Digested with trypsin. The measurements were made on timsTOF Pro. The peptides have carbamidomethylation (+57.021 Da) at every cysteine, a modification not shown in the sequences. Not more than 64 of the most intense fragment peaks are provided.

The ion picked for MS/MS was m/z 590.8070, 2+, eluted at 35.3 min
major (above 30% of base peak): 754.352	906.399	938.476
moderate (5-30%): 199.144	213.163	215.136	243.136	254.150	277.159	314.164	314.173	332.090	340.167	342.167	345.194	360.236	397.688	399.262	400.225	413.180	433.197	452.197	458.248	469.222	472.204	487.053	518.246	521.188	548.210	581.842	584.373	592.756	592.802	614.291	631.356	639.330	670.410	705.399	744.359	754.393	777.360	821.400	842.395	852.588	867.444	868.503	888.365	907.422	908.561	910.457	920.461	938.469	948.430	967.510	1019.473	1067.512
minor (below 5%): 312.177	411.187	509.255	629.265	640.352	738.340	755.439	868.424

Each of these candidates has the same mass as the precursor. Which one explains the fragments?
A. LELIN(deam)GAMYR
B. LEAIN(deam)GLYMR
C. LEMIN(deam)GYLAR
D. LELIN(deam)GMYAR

B

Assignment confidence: confident, 99%
Interpreted peaks: y3 +YMR at 469.222, y5 +GL at 639.330, y6 +N(deam) at 754.352, y7 +I at 867.444, y8 +A at 938.476, y9 +E at 1067.512, b2 +LE at 243.136, b3 +A at 314.173, y3-17 at 452.197, a2 at 215.136